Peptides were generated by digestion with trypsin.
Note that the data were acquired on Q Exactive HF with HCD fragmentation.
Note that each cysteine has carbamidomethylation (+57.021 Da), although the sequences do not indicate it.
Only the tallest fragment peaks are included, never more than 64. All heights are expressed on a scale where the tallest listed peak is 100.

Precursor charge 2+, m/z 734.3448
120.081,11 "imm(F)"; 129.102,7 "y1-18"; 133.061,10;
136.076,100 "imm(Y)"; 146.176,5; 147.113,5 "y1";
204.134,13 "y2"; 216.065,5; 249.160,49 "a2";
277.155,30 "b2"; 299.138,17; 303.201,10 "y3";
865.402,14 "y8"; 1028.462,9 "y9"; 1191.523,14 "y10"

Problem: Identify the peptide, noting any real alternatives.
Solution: IYYYDDGFQVGK
Confidence: 99%
Alternatives: -

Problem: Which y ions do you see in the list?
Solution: y1, y2, y3, y8, y9 and y10.

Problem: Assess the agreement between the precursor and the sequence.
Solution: Since the calculated m/z is 734.3432, the error works out to +2.2 ppm.

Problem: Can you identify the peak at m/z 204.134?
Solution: m/z 204.134 is due to y2, that is, the last 2 residues (GK), charge 1+.

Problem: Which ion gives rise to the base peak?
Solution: The peak at m/z 136.076 is assigned to imm(Y), which represents the immonium ion of tyrosine.